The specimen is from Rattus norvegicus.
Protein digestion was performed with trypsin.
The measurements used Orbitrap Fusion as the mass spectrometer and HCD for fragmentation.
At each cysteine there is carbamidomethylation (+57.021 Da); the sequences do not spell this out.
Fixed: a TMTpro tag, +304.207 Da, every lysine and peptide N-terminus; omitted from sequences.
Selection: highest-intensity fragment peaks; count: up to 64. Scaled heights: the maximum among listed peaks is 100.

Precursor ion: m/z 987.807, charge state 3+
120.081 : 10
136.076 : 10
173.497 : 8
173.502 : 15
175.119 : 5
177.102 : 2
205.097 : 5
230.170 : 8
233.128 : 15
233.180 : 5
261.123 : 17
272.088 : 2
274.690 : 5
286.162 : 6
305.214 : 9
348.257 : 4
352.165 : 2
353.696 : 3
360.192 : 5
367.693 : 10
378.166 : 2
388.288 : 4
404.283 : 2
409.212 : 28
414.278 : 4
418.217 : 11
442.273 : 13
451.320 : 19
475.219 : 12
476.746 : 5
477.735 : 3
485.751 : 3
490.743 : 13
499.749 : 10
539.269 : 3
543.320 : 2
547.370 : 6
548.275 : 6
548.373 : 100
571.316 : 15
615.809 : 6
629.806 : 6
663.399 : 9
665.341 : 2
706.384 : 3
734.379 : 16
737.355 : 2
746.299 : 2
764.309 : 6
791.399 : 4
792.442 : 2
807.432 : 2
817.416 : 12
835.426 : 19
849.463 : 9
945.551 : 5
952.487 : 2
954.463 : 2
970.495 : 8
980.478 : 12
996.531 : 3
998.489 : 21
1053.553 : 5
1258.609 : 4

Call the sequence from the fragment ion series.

With m/z 987.807 and charge 3+, the precursor has a neutral mass of 2960.399 Da.

Start at 19.018 (water plus a proton) and follow the y series from the C-terminus:
y1 451.320: +432.302 = K(+304.21)
y2 548.373: +97.053 = P
y3 663.399: +115.026 = D
y4 792.442: +129.043 = E
y5 849.463: +57.021 = G
y6 996.531: +147.068 = F
y7 1053.553: +57.022 = G
Remaining mass between the last y ion and MH+: 1907.85 = an unread stretch

b ions, from the N-terminus, starting at a proton (1.007):
b1 442.273: +441.266 = H with the terminal +304.21
b2 571.316: +129.043 = E
b3 734.379: +163.063 = Y
b4 835.426: +101.047 = T
b5 998.489: +163.063 = Y
b7 1258.609: +260.120 = a gap (could be L/I + M(+15.99), or P + Y, in either order)

Given the precursor mass, the b ion at 1258.609 and the y ion at 1053.553 break bonds that are 650.25 apart: an unread stretch

These singly charged ions give only part of the sequence: HEYTY[260.120 Da][650.25 Da]GFGEDPK.

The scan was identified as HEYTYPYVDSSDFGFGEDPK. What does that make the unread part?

260.120: PY, 260.116 by calculation
650.25: VDSSDF, 650.255 by calculation
Its calculated mass is 2960.400 Da, and the precursor gives 2960.399.

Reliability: 99%
Fragment assignments: imm F at 120.081, imm Y at 136.076, FG-CO internal at 177.102, FG internal at 205.097, YP-CO internal at 233.128, YP internal at 261.123, y2++ at 274.690, b2++ at 286.162, intact tag at 305.214, FGF internal at 352.165, PYV internal at 360.192, b3++ at 367.693, YVD internal at 378.166, b4-H2O++ at 409.212, a1+ at 414.278, b4++ at 418.217, b1+ at 442.273, y1+ at 451.320, PYVD internal at 475.219, b5-H2O++ at 490.743, b5++ at 499.749, b6-H2O++ at 539.269, a2+ at 543.320, b6++ at 548.275, y2+ at 548.373, b2+ at 571.316, b7++ at 629.806, y3+ at 663.399, a3+ at 706.384, b3+ at 734.379, y4+ at 792.442, a4+ at 807.432, b4-H2O+ at 817.416, b4+ at 835.426, y5+ at 849.463, a5+ at 970.495, b5-H2O+ at 980.478, y6+ at 996.531, b5+ at 998.489, y7+ at 1053.553, b7+ at 1258.609